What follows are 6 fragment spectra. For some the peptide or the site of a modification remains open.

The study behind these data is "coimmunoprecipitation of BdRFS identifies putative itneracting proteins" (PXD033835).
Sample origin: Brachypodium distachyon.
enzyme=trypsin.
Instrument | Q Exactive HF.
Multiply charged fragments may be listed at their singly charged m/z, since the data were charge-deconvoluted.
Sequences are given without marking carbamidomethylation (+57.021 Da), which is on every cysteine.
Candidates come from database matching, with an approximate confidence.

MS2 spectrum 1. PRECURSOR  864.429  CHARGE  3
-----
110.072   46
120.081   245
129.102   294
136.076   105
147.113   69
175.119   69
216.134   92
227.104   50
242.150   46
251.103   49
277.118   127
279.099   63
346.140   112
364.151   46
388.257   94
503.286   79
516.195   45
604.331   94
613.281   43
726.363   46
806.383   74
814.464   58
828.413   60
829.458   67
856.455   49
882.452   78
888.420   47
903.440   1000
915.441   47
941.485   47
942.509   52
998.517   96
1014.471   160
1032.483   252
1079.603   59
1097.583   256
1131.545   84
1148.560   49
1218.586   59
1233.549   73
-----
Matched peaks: y1 at 147.11; y4 at 388.26; y5 at 503.29; y6 at 604.33; y8 at 806.38; y9 at 903.44; y10 at 1032.48; y11 at 1131.55; y12 at 1218.59; y17++ at 882.45; b2 at 216.13; b8 at 828.41; b9 at 941.49; b10 at 998.52; b11 at 1097.58; y1-H2O at 129.10; y10-H2O at 1014.47; PE internal at 227.10; LGA internal at 242.15; FE internal at 277.12; FES-H2O internal at 346.14; FES internal at 364.15; PSDTD internal at 516.20; PETGEV internal at 613.28; immonium F at 120.08
Proposed peptide: SKPETGEVIGVFESVQ(deam)PSDTDLGAK
Posterior probability: 99%
Molecular formula: C112H179N27O43
Bond coverage: 14 of 24
Protein match: 33 kDa subunit of oxygen evolving system of photosystem II (LOC100827507, I1H3F3)

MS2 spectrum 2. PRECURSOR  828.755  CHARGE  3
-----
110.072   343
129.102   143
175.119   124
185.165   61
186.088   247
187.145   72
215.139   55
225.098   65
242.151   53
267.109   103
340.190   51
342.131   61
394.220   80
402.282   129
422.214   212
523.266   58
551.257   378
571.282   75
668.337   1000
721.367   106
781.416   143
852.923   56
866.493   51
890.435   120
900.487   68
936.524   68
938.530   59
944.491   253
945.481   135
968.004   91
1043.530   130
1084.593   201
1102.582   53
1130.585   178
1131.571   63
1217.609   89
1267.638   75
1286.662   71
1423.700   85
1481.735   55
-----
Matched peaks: y1 at 175.12; y5 at 571.28; y6 at 668.34; y7 at 781.42; y8 at 944.49; y10 at 1130.59; y11 at 1267.64; y13 at 1481.74; b2 at 186.09; b4 at 422.21; b5 at 551.26; b8 at 890.44; b10 at 1102.58; b11 at 1217.61; b13++ at 721.37; b10-H2O at 1084.59; b13-H2O at 1423.70; a4 at 394.22; HS internal at 225.10; HE internal at 267.11; immonium H at 110.07
Proposed peptide: ANVHEPEILVDHSVYLPPSPS(fo)R
Posterior probability: 45%
Other candidates: ANVHEPEILVDHSVYLPPS(fo)PSR, probability 45%
Localization is not certain.
Protein match: Vacuolar ATP synthase subunit E (LOC100841638, A0A0Q3GCU2)

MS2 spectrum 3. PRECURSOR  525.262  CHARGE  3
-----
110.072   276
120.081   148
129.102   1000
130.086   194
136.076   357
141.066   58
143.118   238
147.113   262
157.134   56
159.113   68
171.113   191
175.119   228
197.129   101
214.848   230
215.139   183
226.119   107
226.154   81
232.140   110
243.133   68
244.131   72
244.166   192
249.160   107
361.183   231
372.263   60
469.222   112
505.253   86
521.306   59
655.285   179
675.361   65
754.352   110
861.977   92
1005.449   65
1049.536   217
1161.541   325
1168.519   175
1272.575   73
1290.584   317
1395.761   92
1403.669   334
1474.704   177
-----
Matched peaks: y1 at 175.12; y3 at 469.22; y5 at 655.29; y6 at 754.35; y9 at 1005.45; y10 at 1168.52; immonium H at 110.07; immonium Y at 136.08
Proposed peptide: KYIYGGHVADYMR as its M+1 isotope
Posterior probability: 99%
Molecular formula: C72H105N19O19S
Bond coverage: 6 of 12

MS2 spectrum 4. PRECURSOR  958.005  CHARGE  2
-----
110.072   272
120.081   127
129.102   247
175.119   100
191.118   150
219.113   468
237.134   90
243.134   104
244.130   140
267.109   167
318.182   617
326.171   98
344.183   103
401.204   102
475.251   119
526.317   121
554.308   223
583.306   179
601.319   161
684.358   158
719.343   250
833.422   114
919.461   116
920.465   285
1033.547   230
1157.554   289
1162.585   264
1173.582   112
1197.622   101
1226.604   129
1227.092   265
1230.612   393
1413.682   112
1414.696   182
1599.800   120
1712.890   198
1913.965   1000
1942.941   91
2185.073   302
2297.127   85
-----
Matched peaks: y4 at 475.25; y10 at 1173.58; y11 at 1230.61; b2 at 243.13; b3 at 344.18; y1-H2O at 129.10; b3-H2O at 326.17
Proposed peptide: IETVQLGPTQSWVAEQK as its M+1 isotope
Posterior probability: 90%
Molecular formula: C85H136N22O28
Bond coverage: 5 of 16
Protein match: glucose-6-phosphate 1-epimerase (BRADI_4g28160v3, A0A2K2CQY1)

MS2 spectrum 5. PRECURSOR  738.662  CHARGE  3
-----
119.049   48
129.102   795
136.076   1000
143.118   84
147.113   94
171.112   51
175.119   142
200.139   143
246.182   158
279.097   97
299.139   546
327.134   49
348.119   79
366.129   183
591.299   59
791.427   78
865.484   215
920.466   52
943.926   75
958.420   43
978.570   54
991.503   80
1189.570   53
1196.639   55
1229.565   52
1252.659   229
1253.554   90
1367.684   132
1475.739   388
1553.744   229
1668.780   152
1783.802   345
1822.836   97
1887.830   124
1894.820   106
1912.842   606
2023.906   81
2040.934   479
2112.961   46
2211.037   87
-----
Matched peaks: y1 at 175.12; y4 at 591.30; y6 at 791.43; y7 at 920.47; y8 at 991.50; y10 at 1253.55; y16++ at 943.93; b2 at 327.13; y10-CH4SO at 1189.57; y16-CH4SO at 1822.84; a2 at 299.14; immonium Y at 136.08
Proposed peptide: YYGGNEYIDM(ox)AESLCQKR as its M+1 isotope
Posterior probability: 90%
Molecular formula: C94H141N25O33S2
Bond coverage: 7 of 17
Protein match: Serine hydroxymethyltransferase (LOC100843106, I1GNI8)

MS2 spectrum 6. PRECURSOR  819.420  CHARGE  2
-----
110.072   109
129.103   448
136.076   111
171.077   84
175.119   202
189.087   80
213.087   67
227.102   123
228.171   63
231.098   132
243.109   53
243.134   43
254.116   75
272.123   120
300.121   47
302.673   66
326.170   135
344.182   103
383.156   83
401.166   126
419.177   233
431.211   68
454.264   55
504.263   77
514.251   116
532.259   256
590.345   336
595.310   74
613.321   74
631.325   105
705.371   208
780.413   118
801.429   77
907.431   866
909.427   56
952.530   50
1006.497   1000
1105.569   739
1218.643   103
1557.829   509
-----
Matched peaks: y1 at 175.12; y5 at 590.35; y6 at 705.37; y8 at 907.43; y9 at 1006.50; y10 at 1105.57; y11 at 1218.64; b2 at 189.09; b4 at 419.18; b5 at 532.26; b6 at 631.33; b2-H2O at 171.08; b3-H2O at 272.12; b4-H2O at 401.17; b5-H2O at 514.25; b6-H2O at 613.32; a5 at 504.26; TE-H2O internal at 213.09; TE internal at 231.10; EL internal at 243.13; TEL-H2O internal at 326.17; TEL internal at 344.18; STEL internal at 431.21
Proposed peptide: TSTELVVSDDGKMVR as its M+1 isotope
Posterior probability: 90%
Molecular formula: C67H117N19O26S
Bond coverage: 8 of 14
Protein match: HTH La-type RNA-binding domain-containing protein (LOC100831659, I1I957)